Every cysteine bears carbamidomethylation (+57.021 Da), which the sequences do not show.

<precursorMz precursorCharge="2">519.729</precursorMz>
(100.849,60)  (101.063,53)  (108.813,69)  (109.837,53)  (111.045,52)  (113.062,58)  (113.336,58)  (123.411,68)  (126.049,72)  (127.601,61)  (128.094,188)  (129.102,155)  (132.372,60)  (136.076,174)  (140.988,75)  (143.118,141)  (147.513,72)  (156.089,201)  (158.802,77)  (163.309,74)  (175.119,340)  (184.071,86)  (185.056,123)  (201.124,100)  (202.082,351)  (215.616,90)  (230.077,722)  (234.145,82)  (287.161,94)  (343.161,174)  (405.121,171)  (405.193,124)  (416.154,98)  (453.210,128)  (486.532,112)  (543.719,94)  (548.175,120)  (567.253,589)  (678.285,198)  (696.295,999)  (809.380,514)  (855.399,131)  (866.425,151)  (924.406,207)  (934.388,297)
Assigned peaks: y(5) (696.295) | b(2) (230.077) | y(4) (567.253) | y(6) (809.380) | a(2) (202.082) | y(1) (175.119) | y(7) (924.406) | y(5)-H2O (678.285) | immonium Y (136.076) | b(3) (343.161) | y(3) (453.210) | y(6)²⁺ (405.193)
Call: NDIENYDR (prob. 99%)
Modified residues: none | Chemical formula: C42H63N13O18 | Backbone bonds with an ion: 6 of 7 | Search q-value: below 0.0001 | From protein: Uncharacterized protein (Fjoh_3246, A5FEV3) | Residues: 1604-1611

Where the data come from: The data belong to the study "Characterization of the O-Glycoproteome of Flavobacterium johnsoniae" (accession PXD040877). The sample comes from Flavobacterium johnsoniae UW101. Experimental condition: strain: UW101; extract: SDS-PAGE gel bands, trypsin digest. Peptides were produced with trypsin as the protease. Spectra from Orbitrap Fusion Lumos.